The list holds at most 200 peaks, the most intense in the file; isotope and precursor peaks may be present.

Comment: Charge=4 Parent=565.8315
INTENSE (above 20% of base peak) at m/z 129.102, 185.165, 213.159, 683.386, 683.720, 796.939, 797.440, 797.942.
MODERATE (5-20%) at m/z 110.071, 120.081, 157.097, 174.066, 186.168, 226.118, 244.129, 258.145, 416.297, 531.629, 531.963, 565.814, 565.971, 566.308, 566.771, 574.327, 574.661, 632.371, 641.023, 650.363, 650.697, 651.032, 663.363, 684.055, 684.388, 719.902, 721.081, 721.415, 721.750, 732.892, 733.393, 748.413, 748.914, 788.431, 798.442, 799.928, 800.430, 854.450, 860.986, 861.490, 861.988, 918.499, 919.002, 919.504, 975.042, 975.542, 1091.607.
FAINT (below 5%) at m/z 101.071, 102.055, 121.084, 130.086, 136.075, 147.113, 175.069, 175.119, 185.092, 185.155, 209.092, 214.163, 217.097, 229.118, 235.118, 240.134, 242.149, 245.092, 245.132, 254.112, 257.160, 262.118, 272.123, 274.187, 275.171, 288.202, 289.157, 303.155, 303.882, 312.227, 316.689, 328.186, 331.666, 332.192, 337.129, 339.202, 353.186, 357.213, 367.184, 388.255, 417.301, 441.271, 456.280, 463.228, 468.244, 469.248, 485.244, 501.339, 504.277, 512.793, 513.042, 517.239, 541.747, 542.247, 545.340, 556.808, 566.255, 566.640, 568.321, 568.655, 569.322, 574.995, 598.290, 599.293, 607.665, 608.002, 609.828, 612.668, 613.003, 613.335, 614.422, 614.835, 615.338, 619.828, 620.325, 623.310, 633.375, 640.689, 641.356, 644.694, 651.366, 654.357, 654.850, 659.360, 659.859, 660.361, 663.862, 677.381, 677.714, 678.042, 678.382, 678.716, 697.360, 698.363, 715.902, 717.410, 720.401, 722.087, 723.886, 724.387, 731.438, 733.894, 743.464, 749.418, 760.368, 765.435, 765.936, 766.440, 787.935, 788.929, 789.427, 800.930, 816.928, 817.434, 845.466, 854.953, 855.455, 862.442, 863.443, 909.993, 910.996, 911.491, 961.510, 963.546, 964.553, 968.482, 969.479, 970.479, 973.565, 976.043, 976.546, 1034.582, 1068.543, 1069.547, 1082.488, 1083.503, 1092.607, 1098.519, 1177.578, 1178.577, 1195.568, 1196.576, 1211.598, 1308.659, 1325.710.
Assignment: VLVLDKPGPPRDLEVSEIRK [almost certain, 99%]
PTMs: none
Chemical formula: C101H174N28O30
Share of listed intensity explained: 67%
Backbone bonds with an ion: 14 of 19
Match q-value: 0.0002
Protein match: Titin (TTN, Q8WZ42)
Position in protein: 18231-18250
Species: Homo sapiens
Measured neutral mass: 2259.297 Da
Stretches of unproven order: P9-D12, L13-E14, I18-R19
Assigned peaks: [(147.113, "y1+"), (416.297, "y3+"), (545.340, "y4+"), (632.371, "y5+"), (316.689, "y5++"), (731.438, "y6+"), (973.565, "y8+"), (719.902, "y12++"), (748.413, "y13++"), (796.939, "y14++"), (531.629, "y14+++"), (860.986, "y15++"), (574.327, "y15+++"), (918.499, "y16++"), (612.668, "y16+++"), (975.042, "y17++"), (650.363, "y17+++"), (683.386, "y18+++"), (512.793, "y18++++"), (721.081, "y19+++"), (213.159, "b2+"), (312.227, "b3+"), (765.435, "b14++"), (129.102, "y1-H2O+"), (130.086, "y1-NH3+"), (787.935, "y14-H2O++"), (788.431, "y14-NH3++"), (909.993, "y16-NH3++"), (185.165, "a2+"), (229.118, "int(LD)"), (244.129, "int(DK)"), (328.186, "int(VLD)"), (357.213, "int(LDK)"), (441.271, "int(LVLD)"), (456.280, "int(VLDK)"), (102.055, "imm(E)"), (186.168, "a2+ 13C"), (214.163, "b2+ 13C"), (245.132, "int(DK) 13C"), (417.301, "y3+ 13C"), (513.042, "y18++++ 13C"), (531.963, "y14+++ 13C"), (574.661, "y15+++ 13C"), (574.995, "y15+++ 13C2"), (633.375, "y5+ 13C"), (650.697, "y17+++ 13C"), (651.032, "y17+++ 13C2"), (651.366, "y17+++ 13C3"), (683.720, "y18+++ 13C"), (684.055, "y18+++ 13C2"), (684.388, "y18+++ 13C3"), (720.401, "y12++ 13C"), (721.415, "y19+++ 13C"), (721.750, "y19+++ 13C2"), (722.087, "y19+++ 13C3"), (748.914, "y13++ 13C"), (749.418, "y13++ 13C2"), (765.936, "b14++ 13C"), (766.440, "b14++ 13C2"), (788.929, "y14-NH3++ 13C"), (789.427, "y14-NH3++ 13C2"), (797.440, "y14++ 13C"), (797.942, "y14++ 13C2"), (798.442, "y14++ 13C3"), (861.490, "y15++ 13C"), (861.988, "y15++ 13C2"), (919.002, "y16++ 13C"), (919.504, "y16++ 13C2"), (975.542, "y17++ 13C"), (976.043, "y17++ 13C2"), (976.546, "y17++ 13C3")]

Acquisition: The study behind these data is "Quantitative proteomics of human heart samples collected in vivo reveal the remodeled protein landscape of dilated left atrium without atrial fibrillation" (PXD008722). Organism of origin: Homo sapiens. Sample details: material: right atrium biopsy; clinical group: mitral valve regurgitation; fraction: 9. Proteins were proteolysed with trypsin. Acquisition: HCD on Q Exactive.